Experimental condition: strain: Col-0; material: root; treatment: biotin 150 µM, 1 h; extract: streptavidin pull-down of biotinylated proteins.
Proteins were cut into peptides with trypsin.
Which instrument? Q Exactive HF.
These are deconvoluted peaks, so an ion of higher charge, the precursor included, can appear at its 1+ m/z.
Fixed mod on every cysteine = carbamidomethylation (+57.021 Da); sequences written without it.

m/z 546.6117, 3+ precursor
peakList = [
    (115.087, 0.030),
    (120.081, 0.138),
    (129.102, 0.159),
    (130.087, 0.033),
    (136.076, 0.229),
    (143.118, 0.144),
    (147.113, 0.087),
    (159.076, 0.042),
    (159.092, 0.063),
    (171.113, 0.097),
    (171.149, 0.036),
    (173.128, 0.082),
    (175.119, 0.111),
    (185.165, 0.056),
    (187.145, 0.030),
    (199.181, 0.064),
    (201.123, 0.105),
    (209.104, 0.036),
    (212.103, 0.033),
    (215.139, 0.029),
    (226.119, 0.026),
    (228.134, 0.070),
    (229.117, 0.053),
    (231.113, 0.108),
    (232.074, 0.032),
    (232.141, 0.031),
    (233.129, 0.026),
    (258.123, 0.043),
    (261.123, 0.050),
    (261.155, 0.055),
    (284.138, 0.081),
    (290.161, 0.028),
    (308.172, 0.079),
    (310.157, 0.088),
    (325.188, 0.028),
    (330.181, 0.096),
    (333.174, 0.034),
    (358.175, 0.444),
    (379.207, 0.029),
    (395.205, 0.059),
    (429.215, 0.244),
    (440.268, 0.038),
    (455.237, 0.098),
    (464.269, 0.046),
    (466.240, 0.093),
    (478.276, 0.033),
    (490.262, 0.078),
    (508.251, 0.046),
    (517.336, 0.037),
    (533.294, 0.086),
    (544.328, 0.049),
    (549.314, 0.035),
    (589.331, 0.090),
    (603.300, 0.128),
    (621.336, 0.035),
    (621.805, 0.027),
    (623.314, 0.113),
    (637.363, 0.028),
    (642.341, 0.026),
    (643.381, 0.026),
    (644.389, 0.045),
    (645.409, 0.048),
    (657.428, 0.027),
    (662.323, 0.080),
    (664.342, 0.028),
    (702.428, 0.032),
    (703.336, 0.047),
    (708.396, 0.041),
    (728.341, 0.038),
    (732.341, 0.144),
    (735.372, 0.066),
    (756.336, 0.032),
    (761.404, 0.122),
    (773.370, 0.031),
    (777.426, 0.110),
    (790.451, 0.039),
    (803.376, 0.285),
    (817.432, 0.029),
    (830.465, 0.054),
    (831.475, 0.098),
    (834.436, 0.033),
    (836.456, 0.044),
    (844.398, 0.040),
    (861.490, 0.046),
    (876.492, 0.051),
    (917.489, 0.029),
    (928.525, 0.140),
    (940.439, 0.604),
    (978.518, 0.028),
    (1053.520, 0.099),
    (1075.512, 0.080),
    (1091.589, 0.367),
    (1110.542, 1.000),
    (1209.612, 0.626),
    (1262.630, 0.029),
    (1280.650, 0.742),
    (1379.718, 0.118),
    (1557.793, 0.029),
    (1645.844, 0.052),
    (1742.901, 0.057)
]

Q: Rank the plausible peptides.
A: [Gln->pyro-Glu]-QFVAVGLHAEHAYGR, 0.99

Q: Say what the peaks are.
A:
| m/z | ion |
|---|---|
| 120.081 | immonium F |
| 136.076 | immonium Y |
| 143.118 | internal-VA-CO |
| 171.113 | internal-VA |
| 175.119 | y1 |
| 209.104 | internal-HA |
| 228.134 | internal-AVG |
| 231.113 | a2 |
| 232.141 | y2 |
| 308.172 | internal-GLH |
| 330.181 | a3 |
| 358.175 | b3 |
| 379.207 | internal-GLHA |
| 395.205 | y3 |
| 429.215 | b4 |
| 466.240 | y4 |
| 603.300 | y5 |
| 732.341 | y6 |
| 803.376 | y7 |
| 817.432 | b8-H2O |
| 940.439 | y8 |
| 1053.520 | y9 |
| 1110.542 | y10 |
| 1209.612 | y11 |
| 1262.630 | y12-H2O |
| 1280.650 | y12 |
| 1379.718 | y13 |